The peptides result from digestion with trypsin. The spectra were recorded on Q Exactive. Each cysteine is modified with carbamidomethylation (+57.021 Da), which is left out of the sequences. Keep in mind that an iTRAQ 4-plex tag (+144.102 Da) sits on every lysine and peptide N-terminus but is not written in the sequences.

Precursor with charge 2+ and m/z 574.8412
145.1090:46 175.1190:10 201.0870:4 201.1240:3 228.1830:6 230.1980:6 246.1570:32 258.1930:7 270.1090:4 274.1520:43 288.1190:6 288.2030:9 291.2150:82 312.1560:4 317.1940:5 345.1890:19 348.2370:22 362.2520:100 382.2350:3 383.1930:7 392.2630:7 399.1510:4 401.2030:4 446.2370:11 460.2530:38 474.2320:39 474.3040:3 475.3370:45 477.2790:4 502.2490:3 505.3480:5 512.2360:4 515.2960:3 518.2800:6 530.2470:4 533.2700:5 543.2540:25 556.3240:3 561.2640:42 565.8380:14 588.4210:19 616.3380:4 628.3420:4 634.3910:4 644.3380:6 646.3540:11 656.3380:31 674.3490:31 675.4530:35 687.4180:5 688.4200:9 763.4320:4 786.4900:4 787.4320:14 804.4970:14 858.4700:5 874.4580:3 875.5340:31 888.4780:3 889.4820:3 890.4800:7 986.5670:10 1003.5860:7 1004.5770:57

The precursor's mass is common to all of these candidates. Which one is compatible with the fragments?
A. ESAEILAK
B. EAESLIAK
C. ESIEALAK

Choice B, EAESLIAK.

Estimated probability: 0.99
Fragment ions: y1 291.2150 | y2 362.2520 | y3 475.3370 | y4 588.4210 | y5 675.4530 | y6 804.4970 | y7 875.5340 | b1 274.1520 | b2 345.1890 | b3 474.2320 | b4 561.2640 | b5 674.3490 | b6 787.4320 | b7 858.4700 | y6-H2O 786.4900 | b4-H2O 543.2540 | b5-H2O 656.3380 | a1 246.1570 | a2 317.1940 | a3 446.2370 | a4 533.2700 | a5 646.3540 | precursor-H2O++ 565.8380 | internal AE 201.0870 | internal SL 201.1240 | internal AES-H2O 270.1090 | internal AES 288.1190 | internal AESL 401.2030 | intact tag 145.1090